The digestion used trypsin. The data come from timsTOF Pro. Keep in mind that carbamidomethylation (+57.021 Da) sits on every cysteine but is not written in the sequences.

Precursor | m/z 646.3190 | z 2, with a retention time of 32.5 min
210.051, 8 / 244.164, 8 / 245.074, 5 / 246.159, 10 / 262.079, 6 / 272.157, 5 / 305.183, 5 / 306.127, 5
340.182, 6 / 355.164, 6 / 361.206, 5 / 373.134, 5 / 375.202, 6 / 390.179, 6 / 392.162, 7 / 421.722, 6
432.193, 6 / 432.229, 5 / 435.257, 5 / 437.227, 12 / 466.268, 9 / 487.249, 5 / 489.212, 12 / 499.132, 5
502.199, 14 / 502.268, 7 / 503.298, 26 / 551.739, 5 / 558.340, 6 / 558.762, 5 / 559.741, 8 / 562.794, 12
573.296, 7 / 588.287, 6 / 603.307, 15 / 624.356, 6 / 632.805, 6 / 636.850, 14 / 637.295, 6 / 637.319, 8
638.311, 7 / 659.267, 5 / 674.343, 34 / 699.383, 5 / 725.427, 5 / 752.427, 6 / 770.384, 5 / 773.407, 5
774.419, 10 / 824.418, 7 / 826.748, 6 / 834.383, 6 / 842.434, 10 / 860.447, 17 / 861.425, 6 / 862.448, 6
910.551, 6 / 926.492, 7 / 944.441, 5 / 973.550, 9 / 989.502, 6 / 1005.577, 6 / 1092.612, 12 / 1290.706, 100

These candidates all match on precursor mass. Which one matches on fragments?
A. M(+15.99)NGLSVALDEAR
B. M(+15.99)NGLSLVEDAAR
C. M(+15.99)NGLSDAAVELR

Answer: A
Matched ions (b and y): 8 for A, 5 for B and 4 for C.

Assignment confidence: high
Annotation: y2+ = 246.159 | y3+ = 375.202 | y8-H2O++ = 421.722 | b4+ = 432.193 | b5-NH3+ = 502.199 | y5+ = 603.307 | prec-H2O++ = 637.319 | y6+ = 674.343 | y7+ = 773.407 | y8-H2O+ = 842.434 | y8+ = 860.447 | y9+ = 973.550